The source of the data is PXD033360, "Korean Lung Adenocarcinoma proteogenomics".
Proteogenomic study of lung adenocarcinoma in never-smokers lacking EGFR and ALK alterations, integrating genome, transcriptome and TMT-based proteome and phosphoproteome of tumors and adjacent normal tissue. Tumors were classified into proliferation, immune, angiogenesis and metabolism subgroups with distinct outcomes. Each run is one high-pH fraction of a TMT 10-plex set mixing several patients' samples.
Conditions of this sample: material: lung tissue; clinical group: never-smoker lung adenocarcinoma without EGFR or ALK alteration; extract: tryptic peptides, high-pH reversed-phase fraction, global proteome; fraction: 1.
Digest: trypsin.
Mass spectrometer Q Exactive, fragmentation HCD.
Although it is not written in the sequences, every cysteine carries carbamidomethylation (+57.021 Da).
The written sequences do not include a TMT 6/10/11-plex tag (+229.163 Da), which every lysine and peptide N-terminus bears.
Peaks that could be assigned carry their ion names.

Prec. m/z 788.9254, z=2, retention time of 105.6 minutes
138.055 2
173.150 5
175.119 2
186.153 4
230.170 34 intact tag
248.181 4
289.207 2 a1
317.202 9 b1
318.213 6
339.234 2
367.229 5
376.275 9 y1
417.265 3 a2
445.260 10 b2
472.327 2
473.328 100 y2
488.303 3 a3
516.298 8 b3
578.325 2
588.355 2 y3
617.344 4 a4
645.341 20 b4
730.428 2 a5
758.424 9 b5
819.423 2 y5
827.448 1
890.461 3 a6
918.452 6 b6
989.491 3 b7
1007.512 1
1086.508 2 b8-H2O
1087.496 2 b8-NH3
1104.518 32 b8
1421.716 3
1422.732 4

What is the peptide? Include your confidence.
SQAELCADPK
P(correct): 99%
Could also be: none

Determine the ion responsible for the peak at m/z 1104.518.
The peak at m/z 1104.518 is assigned to b8, which represents the first 8 residues (SQAELCAD), charge 1+.

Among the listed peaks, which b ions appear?
b1, b2, b3, b4, b5, b6, b7 and b8.

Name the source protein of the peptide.
C-C motif chemokine 21 (CCL21, O00585), residues 70 to 79.